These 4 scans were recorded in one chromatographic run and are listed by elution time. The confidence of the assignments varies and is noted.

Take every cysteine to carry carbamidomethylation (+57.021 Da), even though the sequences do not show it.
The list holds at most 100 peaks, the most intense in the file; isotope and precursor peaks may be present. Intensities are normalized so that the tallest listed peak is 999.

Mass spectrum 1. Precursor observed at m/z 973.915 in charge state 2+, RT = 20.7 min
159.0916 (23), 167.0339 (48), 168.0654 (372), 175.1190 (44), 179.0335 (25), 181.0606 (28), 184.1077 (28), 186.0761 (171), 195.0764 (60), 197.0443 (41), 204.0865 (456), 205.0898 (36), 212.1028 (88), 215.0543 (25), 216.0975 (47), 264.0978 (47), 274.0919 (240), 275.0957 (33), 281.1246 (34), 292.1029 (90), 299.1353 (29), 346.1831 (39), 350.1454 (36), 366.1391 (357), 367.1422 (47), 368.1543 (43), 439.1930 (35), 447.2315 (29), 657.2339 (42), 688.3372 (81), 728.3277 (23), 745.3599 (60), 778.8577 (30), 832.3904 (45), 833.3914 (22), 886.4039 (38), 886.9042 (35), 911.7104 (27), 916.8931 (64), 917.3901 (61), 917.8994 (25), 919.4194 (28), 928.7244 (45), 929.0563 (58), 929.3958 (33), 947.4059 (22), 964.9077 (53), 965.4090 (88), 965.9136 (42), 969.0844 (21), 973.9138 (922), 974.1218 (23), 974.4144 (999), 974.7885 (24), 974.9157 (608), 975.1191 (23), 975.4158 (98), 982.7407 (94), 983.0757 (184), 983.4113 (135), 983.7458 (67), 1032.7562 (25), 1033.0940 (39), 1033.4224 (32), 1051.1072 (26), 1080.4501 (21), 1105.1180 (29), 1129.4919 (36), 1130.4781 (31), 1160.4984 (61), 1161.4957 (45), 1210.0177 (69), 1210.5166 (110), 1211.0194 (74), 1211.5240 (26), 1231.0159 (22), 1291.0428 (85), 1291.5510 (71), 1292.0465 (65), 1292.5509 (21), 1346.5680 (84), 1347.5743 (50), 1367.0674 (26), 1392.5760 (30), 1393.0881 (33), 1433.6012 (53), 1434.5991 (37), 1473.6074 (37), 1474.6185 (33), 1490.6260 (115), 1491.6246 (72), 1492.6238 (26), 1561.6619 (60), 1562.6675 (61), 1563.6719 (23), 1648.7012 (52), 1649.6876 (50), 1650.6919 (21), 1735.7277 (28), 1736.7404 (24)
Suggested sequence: NPSSAGSWN(-17.03)SGSSGPGSTGNR, 0.70
Peak labels: 175.1190 [y1], 346.1831 [y3], 447.2315 [y4], 688.3372 [y7], 745.3599 [y8], 832.3904 [y9], 919.4194 [y10], 1160.4984 [y13], 1346.5680 [y14], 1433.6012 [y15], 1490.6260 [y16], 1561.6619 [y17], 1648.7012 [y18], 1735.7277 [y19], 916.8931 [y20^2], 212.1028 [b2], 299.1353 [b3], 728.3277 [y8-NH3], 1473.6074 [y16-NH3], 195.0764 [b2-NH3], 281.1246 [b3-H2O], 368.1543 [b4-H2O], 439.1930 [b5-H2O], 184.1077 [a2], 964.9077 [precursor-H2O^2], 965.4090 [precursor-NH3^2], 973.9138 [precursor^2], 216.0975 [int SAG], 159.0916 [imm(W)], 833.3914 [y9 iso1], 917.3901 [y20^2 iso1], 917.8994 [y20^2 iso2], 965.9136 [precursor-NH3^2 iso1], 974.4144 [precursor^2 iso1], 974.9157 [precursor^2 iso2], 975.4158 [precursor^2 iso3], 1161.4957 [y13 iso1], 1347.5743 [y14 iso1], 1434.5991 [y15 iso1], 1474.6185 [y16-NH3 iso1], 1491.6246 [y16 iso1], 1492.6238 [y16 iso2], 1562.6675 [y17 iso1], 1563.6719 [y17 iso2], 1736.7404 [y19 iso1]

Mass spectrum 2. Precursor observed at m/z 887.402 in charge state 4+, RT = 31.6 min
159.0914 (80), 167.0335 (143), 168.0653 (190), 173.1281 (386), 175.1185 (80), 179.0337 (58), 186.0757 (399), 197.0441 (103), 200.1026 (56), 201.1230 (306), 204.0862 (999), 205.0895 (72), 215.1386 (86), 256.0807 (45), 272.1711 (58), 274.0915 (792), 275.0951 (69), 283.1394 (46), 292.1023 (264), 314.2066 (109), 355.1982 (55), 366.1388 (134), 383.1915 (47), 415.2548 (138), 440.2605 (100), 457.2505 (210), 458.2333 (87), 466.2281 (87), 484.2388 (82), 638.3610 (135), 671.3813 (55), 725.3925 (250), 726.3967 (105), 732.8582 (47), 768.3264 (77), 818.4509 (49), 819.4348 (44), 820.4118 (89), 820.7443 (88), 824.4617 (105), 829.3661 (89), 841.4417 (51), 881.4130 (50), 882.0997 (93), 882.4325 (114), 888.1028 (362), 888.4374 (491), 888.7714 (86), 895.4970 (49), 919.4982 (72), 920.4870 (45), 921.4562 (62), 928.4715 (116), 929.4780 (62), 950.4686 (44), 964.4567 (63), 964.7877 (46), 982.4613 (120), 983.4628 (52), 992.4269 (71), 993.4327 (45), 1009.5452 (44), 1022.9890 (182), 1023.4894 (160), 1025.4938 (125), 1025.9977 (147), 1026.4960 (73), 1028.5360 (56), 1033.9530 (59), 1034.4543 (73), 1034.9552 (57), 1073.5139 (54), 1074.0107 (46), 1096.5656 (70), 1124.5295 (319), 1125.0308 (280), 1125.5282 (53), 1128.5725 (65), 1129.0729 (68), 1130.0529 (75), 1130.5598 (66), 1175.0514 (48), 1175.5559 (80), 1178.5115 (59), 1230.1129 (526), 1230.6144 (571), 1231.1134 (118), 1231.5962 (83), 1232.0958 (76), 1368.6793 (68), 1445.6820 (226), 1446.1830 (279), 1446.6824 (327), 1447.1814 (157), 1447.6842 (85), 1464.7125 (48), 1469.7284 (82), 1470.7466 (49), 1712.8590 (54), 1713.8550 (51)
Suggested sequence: NLM(+15.99)AMAQETGDNLY(+79.97)WGSVTGSQSNAVSPTPAPR, 0.65; alternatively NLMAM(+15.99)AQET(+79.97)GDNLYWGSVTGSQSNAVSPTPAPR, 0.15; alternatively NLM(+15.99)AMAQET(+79.97)GDNLYWGSVTGSQSNAVSPTPAPR, 0.10
Peak labels (top candidate): 175.1185 [y1], 272.1711 [y2], 440.2605 [y4], 638.3610 [y6], 725.3925 [y7], 824.4617 [y8], 895.4970 [y9], 1009.5452 [y10], 1096.5656 [y11], 1368.6793 [y14], 1469.7284 [y15], 1712.8590 [y18], 159.0914 [imm(W)], 726.3967 [y7 iso1], 1713.8550 [y18 iso1]

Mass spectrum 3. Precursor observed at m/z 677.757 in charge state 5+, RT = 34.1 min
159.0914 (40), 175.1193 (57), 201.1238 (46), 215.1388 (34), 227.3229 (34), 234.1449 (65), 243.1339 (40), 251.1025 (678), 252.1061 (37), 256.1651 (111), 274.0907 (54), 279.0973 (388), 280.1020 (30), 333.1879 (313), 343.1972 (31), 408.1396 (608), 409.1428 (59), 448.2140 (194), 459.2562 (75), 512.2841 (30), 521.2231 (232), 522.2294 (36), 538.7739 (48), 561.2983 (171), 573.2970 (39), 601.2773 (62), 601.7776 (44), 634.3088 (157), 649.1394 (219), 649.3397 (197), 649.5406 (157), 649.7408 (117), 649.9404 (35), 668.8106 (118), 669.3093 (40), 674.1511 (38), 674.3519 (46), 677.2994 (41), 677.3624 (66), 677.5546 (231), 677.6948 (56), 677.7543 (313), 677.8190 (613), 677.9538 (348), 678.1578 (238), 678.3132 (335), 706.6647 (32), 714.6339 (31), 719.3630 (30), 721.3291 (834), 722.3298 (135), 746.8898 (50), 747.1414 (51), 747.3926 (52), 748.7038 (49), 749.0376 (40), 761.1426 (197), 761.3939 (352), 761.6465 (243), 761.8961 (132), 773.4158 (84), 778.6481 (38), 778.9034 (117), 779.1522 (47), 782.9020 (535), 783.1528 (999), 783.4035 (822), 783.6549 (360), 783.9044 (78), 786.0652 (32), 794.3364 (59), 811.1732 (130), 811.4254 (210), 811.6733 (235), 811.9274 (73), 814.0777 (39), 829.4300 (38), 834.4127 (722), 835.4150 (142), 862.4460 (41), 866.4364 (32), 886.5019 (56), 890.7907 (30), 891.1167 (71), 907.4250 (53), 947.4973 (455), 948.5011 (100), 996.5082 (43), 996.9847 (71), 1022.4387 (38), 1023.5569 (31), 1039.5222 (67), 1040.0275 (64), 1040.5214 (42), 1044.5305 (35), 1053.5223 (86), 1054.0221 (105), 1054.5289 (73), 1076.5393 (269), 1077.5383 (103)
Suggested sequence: AAISGENAGLVRASGRTMEQFTIHLTVNPQSK via the M+1 peak, 0.90
Cleavages seen: 10 of 31
Peak labels: 234.1449 [y2], 459.2562 [y4], 573.2970 [y5], 773.4158 [y7], 886.5019 [y8], 1023.5569 [y9], 512.2841 [y9^2], 649.1394 [y30^5], 256.1651 [b3], 343.1972 [b4], 649.3397 [b14^2], 866.4364 [b10-H2O], 561.2983 [b12-H2O^2], 747.3926 [b16-NH3^2], 674.1511 [precursor-NH3^5], 677.5546 [precursor^5], 674.3519 [precursor-NH3^5 iso1], 677.7543 [precursor^5 iso1], 677.9538 [precursor^5 iso2], 678.1578 [precursor^5 iso3]

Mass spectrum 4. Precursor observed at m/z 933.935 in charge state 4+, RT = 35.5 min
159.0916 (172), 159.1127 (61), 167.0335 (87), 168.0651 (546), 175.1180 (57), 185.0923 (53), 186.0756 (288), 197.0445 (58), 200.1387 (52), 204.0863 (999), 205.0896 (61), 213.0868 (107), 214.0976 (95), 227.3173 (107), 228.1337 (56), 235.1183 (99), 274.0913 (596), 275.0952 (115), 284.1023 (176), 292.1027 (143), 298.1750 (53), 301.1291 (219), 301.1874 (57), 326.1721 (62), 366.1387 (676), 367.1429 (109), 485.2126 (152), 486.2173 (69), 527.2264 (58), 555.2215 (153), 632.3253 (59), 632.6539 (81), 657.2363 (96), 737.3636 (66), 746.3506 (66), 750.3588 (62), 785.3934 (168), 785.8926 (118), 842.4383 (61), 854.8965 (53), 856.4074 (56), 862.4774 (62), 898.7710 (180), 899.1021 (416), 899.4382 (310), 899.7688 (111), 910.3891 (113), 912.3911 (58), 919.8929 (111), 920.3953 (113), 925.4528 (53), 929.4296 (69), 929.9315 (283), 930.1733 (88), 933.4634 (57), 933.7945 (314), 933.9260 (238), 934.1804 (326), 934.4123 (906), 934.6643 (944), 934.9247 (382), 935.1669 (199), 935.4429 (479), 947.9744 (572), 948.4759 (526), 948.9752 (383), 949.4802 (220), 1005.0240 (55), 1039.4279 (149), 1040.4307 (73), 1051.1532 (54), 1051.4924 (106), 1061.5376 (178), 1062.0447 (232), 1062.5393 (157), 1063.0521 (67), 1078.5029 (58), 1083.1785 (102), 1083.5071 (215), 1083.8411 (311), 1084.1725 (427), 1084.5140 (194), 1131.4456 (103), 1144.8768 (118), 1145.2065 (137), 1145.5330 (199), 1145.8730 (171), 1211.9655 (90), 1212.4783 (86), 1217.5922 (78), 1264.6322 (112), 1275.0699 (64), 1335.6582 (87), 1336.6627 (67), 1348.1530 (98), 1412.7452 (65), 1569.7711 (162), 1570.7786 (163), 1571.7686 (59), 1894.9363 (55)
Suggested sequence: WNPSPPACEPN(+0.98)SCINLPDIPHASWETYPRPTK, 0.80
Peak labels: 862.4774 [y7], 1264.6322 [y10], 1335.6582 [y11], 1569.7711 [y13], 785.3934 [y13^2], 1894.9363 [y16], 947.9744 [y16^2], 632.3253 [y16^3], 1061.5376 [y18^2], 898.7710 [y23^3], 1051.1532 [y27^3], 1144.8768 [y30^3], 301.1291 [b2], 485.2126 [b4], 750.3588 [b7], 910.3891 [b8], 1039.4279 [b9], 284.1023 [b2-NH3], 929.4296 [precursor-H2O^4], 326.1721 [int LPD], 555.2215 [int PPACE], 159.0916 [imm(W)], 486.2173 [b4 iso1], 632.6539 [y16^3 iso1], 785.8926 [y13^2 iso1], 899.1021 [y23^3 iso1], 899.4382 [y23^3 iso2], 899.7688 [y23^3 iso3], 948.4759 [y16^2 iso1], 948.9752 [y16^2 iso2], 949.4802 [y16^2 iso3], 1040.4307 [b9 iso1], 1051.4924 [y27^3 iso1], 1062.0447 [y18^2 iso1], 1062.5393 [y18^2 iso2], 1145.2065 [y30^3 iso1], 1145.5330 [y30^3 iso2], 1145.8730 [y30^3 iso3], 1336.6627 [y11 iso1], 1570.7786 [y13 iso1], 1571.7686 [y13 iso2]

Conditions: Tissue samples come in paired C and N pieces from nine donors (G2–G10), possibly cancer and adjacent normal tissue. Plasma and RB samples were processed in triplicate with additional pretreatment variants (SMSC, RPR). Experimental condition: material: plasma. Digestion: trypsin. The fragmentation method was HCD.